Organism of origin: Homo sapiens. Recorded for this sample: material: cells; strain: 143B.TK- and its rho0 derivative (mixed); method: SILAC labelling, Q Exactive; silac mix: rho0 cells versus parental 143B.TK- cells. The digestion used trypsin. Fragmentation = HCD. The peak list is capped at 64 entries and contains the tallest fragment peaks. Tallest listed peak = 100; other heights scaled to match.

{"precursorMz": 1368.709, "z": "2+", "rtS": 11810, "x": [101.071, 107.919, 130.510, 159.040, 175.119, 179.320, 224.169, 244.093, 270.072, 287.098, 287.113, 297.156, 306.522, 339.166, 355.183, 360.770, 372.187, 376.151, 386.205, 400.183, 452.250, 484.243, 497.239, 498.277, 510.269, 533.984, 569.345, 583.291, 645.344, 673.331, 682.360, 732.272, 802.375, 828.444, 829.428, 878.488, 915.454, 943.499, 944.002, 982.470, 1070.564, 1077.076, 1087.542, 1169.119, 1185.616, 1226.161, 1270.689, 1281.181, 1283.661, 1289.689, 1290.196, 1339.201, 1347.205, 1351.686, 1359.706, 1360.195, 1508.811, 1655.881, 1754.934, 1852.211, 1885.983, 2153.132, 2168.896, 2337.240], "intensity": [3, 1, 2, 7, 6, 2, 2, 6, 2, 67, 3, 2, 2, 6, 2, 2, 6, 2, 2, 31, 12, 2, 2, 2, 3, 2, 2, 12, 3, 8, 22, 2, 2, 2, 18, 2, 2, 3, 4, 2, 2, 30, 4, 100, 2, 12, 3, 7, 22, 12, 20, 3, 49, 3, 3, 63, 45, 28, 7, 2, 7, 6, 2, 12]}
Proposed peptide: [+43.0058]-DQIPSPGLMVFPKPVTALEYTFSR (confident, 99%)
Formula: C126H194N30O36S | Theoretical neutral mass: 2735.3993 Da | Matched intensity: 78% | Bonds covered: 16 of 23 | Protein: Sodium/potassium-transporting ATPase subunit beta-3 (ATP1B3, P54709) | Protein positions: 74-97 | Taxon: Homo sapiens
Ion assignments: immonium Q (101.07), b(1) (159.04), y(1) (175.12), b(2)-NH3 (270.07), b(2) (287.10), int(PSPG) (339.17), a(3) (372.19), b(3) (400.18), int(PSPGL) (452.25), b(4) (497.24), int(PGLMV) (498.28), y(4) (510.27), int(PSPGLM) (583.29), int(PGLMVF) (645.34), y(5) (673.33), y(6) (802.38), y(14) 2+ (828.44), y(7) (915.45), y(16) 2+ (943.50), y(16) 2+ isotope (944.00), b(9) (982.47), y(19) 2+ (1077.08), y(9) (1087.54), y(21) 2+ (1169.12), y(23)-NH3 2+ (1281.18), y(11) (1283.66), y(23) 2+ (1289.69), y(23) 2+ isotope (1290.20), precursor-H2O 2+ (1359.71), precursor-NH3 2+ (1360.20), y(13) (1508.81), y(14) (1655.88), y(15) (1754.93), y(16) (1885.98), y(19) (2153.13), y(21) (2337.24)